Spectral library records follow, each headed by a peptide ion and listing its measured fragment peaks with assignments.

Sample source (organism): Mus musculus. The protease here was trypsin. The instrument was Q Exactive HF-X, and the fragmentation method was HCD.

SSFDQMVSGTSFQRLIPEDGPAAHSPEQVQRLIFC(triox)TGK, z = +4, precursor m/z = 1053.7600
m/z=1214.590; intensity=1.00; annotation=y(22)^2
m/z=1044.020; intensity=0.53; annotation=y(19)^2
m/z=1139.909; intensity=0.52; annotation=y(31)^3
m/z=603.243; intensity=0.34; annotation=y(5)
m/z=1172.932; intensity=0.31; annotation=y(32)^3
m/z=1566.794; intensity=0.27; annotation=y(13)
m/z=1089.613; intensity=0.24
m/z=456.175; intensity=0.23; annotation=y(4)
m/z=990.538; intensity=0.23
m/z=305.181; intensity=0.21; annotation=y(3)
m/z=1331.666; intensity=0.21
m/z=1110.895; intensity=0.19; annotation=y(30)^3
m/z=696.264; intensity=0.19; annotation=b(6)
m/z=391.161; intensity=0.17; annotation=internal FDQ
m/z=437.166; intensity=0.17; annotation=b(4)
m/z=304.129; intensity=0.17; annotation=b(3)-H2O
m/z=1653.824; intensity=0.16; annotation=y(14)
m/z=1259.628; intensity=0.16
m/z=1561.792; intensity=0.15
m/z=565.223; intensity=0.13; annotation=b(5)
m/z=795.333; intensity=0.13; annotation=b(7)
m/z=1301.688; intensity=0.12
m/z=1113.568; intensity=0.11; annotation=y(9)
m/z=678.253; intensity=0.11; annotation=b(6)-H2O
m/z=1205.586; intensity=0.11; annotation=y(22)-H2O^2
m/z=1253.622; intensity=0.11
m/z=1220.634; intensity=0.10
m/z=1430.732; intensity=0.10
m/z=1269.624; intensity=0.10
m/z=547.212; intensity=0.10; annotation=b(5)-H2O
m/z=679.243; intensity=0.10; annotation=b(6)-NH3
m/z=1297.632; intensity=0.09; annotation=y(35)^3
m/z=1458.739; intensity=0.09
m/z=877.457; intensity=0.09
m/z=1300.685; intensity=0.08
m/z=883.436; intensity=0.08
m/z=1784.885; intensity=0.08; annotation=b(16)
m/z=341.144; intensity=0.08; annotation=internal DGPA
m/z=548.203; intensity=0.08; annotation=b(5)-NH3
m/z=1408.737; intensity=0.08
m/z=986.996; intensity=0.08
m/z=913.464; intensity=0.08
m/z=777.318; intensity=0.08; annotation=b(7)-H2O
m/z=976.505; intensity=0.08
m/z=895.947; intensity=0.08; annotation=y(15)^2
m/z=862.362; intensity=0.08
m/z=829.414; intensity=0.08; annotation=y(7)
m/z=985.512; intensity=0.08; annotation=y(8)
m/z=454.189; intensity=0.08
m/z=620.268; intensity=0.07
m/z=1133.907; intensity=0.07
m/z=1167.263; intensity=0.07
m/z=1088.623; intensity=0.07
m/z=1101.542; intensity=0.07; annotation=y(20)^2
m/z=1212.608; intensity=0.07
m/z=903.506; intensity=0.07
m/z=827.406; intensity=0.07; annotation=y(14)^2
m/z=775.333; intensity=0.07
m/z=1482.260; intensity=0.07
m/z=931.471; intensity=0.07; annotation=y(16)^2
m/z=1790.918; intensity=0.07
m/z=375.133; intensity=0.06; annotation=internal DQM
m/z=1463.743; intensity=0.06
m/z=1203.586; intensity=0.06
Conf.: 90%

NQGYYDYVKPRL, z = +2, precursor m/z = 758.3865
m/z=1273.656; intensity=1.00; annotation=y(10)
m/z=243.109; intensity=1.00; annotation=b(2)
m/z=385.256; intensity=0.91; annotation=y(3)
m/z=299.061; intensity=0.88
m/z=1053.572; intensity=0.82; annotation=y(8)
m/z=132.077; intensity=0.69
m/z=775.482; intensity=0.63; annotation=y(6)
m/z=890.509; intensity=0.61; annotation=y(7)
m/z=513.350; intensity=0.53; annotation=y(4)
m/z=300.129; intensity=0.51; annotation=b(3)
m/z=226.082; intensity=0.50; annotation=b(2)-NH3
m/z=136.076; intensity=0.47; annotation=immonium Y
m/z=129.102; intensity=0.46
m/z=359.028; intensity=0.39
m/z=1216.634; intensity=0.35; annotation=y(9)
m/z=692.850; intensity=0.29; annotation=y(11)-NH3^2
m/z=415.034; intensity=0.28
m/z=730.325; intensity=0.23
m/z=355.071; intensity=0.23
m/z=612.420; intensity=0.23; annotation=y(5)
m/z=283.104; intensity=0.23; annotation=b(3)-NH3
m/z=943.491; intensity=0.23
m/z=1014.515; intensity=0.21
m/z=110.072; intensity=0.21
m/z=248.160; intensity=0.20
m/z=750.376; intensity=0.20
m/z=147.113; intensity=0.19
m/z=1013.517; intensity=0.18
m/z=167.055; intensity=0.18
m/z=741.365; intensity=0.18
m/z=239.095; intensity=0.18
m/z=281.052; intensity=0.18
m/z=843.422; intensity=0.18
m/z=435.200; intensity=0.18; annotation=a(4)
m/z=1143.571; intensity=0.17
m/z=418.174; intensity=0.17
m/z=706.858; intensity=0.16
m/z=209.056; intensity=0.16
m/z=828.457; intensity=0.15
m/z=1050.561; intensity=0.15
m/z=927.513; intensity=0.15
m/z=225.044; intensity=0.14
m/z=130.086; intensity=0.14
m/z=749.882; intensity=0.14
m/z=429.091; intensity=0.14
m/z=265.094; intensity=0.13
m/z=706.353; intensity=0.13
m/z=464.258; intensity=0.13
m/z=1022.562; intensity=0.13
m/z=463.758; intensity=0.13
m/z=1142.571; intensity=0.12
m/z=145.098; intensity=0.12
m/z=120.081; intensity=0.12
m/z=221.087; intensity=0.12
m/z=692.351; intensity=0.12; annotation=y(11)-H2O^2
m/z=637.331; intensity=0.11; annotation=y(10)^2
m/z=1214.605; intensity=0.11
m/z=593.277; intensity=0.11
m/z=928.504; intensity=0.11
m/z=754.401; intensity=0.10
m/z=926.502; intensity=0.10
m/z=463.192; intensity=0.10; annotation=b(4)
m/z=701.364; intensity=0.10; annotation=y(11)^2
m/z=1213.599; intensity=0.10
Conf.: 99%

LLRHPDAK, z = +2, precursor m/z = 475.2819
m/z=218.150; intensity=1.00; annotation=y(2)
m/z=129.102; intensity=0.50; annotation=y(1)-H2O
m/z=366.711; intensity=0.47; annotation=b(6)^2
m/z=732.415; intensity=0.41; annotation=b(6)
m/z=147.113; intensity=0.38; annotation=y(1)
m/z=520.335; intensity=0.28; annotation=b(4)
m/z=86.097; intensity=0.27; annotation=immonium L/I
m/z=383.277; intensity=0.24; annotation=b(3)
m/z=84.081; intensity=0.24; annotation=immonium K-NH3
m/z=130.086; intensity=0.20; annotation=y(1)-NH3
m/z=430.229; intensity=0.18; annotation=y(4)
m/z=466.278; intensity=0.15; annotation=p-H2O^2
m/z=200.139; intensity=0.15; annotation=y(2)-H2O
m/z=234.145; intensity=0.14
m/z=402.229; intensity=0.14; annotation=b(7)^2
m/z=199.180; intensity=0.12; annotation=a(2)
m/z=216.929; intensity=0.11
m/z=70.066; intensity=0.10; annotation=immonium P
m/z=120.080; intensity=0.10
m/z=284.122; intensity=0.09; annotation=internal PDA
m/z=233.165; intensity=0.09
m/z=466.773; intensity=0.08; annotation=p-NH3^2
m/z=803.451; intensity=0.08; annotation=b(7)
m/z=213.087; intensity=0.07; annotation=internal PD
m/z=242.150; intensity=0.06
m/z=418.739; intensity=0.06; annotation=y(7)^2
m/z=411.235; intensity=0.06
m/z=442.743; intensity=0.06
m/z=201.123; intensity=0.06; annotation=y(2)-NH3
m/z=412.218; intensity=0.06; annotation=y(4)-H2O
m/z=388.231; intensity=0.05
m/z=492.338; intensity=0.05; annotation=a(4)
m/z=227.175; intensity=0.05; annotation=b(2)
m/z=110.071; intensity=0.04; annotation=immonium H
m/z=333.176; intensity=0.04; annotation=y(3)
m/z=457.274; intensity=0.04
m/z=72.081; intensity=0.04
m/z=690.375; intensity=0.04
m/z=723.381; intensity=0.04
m/z=506.241; intensity=0.04
m/z=443.256; intensity=0.03
m/z=112.087; intensity=0.03; annotation=immonium R-NH3
m/z=340.272; intensity=0.03
m/z=715.394; intensity=0.03; annotation=b(6)-NH3
m/z=660.424; intensity=0.03
m/z=411.539; intensity=0.03
m/z=330.719; intensity=0.03
m/z=216.134; intensity=0.03
m/z=101.108; intensity=0.03; annotation=immonium K
m/z=362.200; intensity=0.03; annotation=y(6)^2
m/z=732.276; intensity=0.03
m/z=155.118; intensity=0.03
m/z=821.469; intensity=0.02
m/z=549.275; intensity=0.02; annotation=y(5)-H2O
m/z=389.686; intensity=0.02
m/z=175.119; intensity=0.02
m/z=457.767; intensity=0.02
m/z=216.098; intensity=0.02
m/z=329.420; intensity=0.02
m/z=375.155; intensity=0.02
m/z=503.313; intensity=0.02; annotation=b(4)-NH3
m/z=619.323; intensity=0.02
m/z=131.118; intensity=0.02
m/z=836.470; intensity=0.02; annotation=y(7)
Conf.: 99%